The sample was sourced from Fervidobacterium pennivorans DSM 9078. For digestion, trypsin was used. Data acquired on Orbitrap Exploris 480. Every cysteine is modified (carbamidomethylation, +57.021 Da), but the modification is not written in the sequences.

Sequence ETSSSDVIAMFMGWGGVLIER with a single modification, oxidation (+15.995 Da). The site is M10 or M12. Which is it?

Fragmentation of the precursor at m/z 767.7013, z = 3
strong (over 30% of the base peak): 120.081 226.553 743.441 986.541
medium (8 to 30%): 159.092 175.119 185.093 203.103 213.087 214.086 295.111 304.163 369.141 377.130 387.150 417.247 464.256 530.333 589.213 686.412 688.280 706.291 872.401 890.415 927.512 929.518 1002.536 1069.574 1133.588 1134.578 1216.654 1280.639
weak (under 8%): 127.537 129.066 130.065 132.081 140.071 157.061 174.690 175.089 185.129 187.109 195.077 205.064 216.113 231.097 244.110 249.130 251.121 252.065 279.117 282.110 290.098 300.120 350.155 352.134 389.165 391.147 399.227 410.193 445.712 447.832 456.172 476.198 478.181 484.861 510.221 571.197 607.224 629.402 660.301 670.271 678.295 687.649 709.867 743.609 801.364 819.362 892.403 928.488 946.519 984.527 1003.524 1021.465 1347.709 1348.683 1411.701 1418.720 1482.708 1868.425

The position is M12, as in ETSSSDVIAMFM(+15.99)GWGGVLIER. Agreement with b10 at 1021.465, y10 at 1133.588 and y11 at 1280.639 is found for M12 but not for M10.

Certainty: very high, 99%
Annotation:
imm(F)	120.081
imm(W)	159.092
y1	175.119
IA internal	185.129
a2	203.103
M(+15.99)G internal	205.064
b2-H2O	213.087
GW-CO internal	216.113
b2	231.097
GW internal	244.110
MF-CO internal	251.121
MF internal	279.117
SSD internal	290.098
FM(+15.99) internal	295.111
b3-H2O	300.120
y2	304.163
AMF internal	350.155
FM(+15.99)G internal	352.134
SSSD internal	377.130
b4-H2O	387.150
SSDV internal	389.165
M(+15.99)GW internal	391.147
DVIA internal	399.227
y3	417.247
y4	530.333
b6-H2O	589.213
b6	607.224
y5	629.402
a7	678.295
y6	686.412
b7-H2O	688.280
b7	706.291
y7	743.441
b8-H2O	801.364
b8	819.362
b9-H2O	872.401
b9	890.415
y8	929.518
y9	986.541
b10	1021.465
y10	1133.588
y11-CH4SO	1216.654
y11	1280.639
y12	1411.701
y13-CH4SO	1418.720
y13	1482.708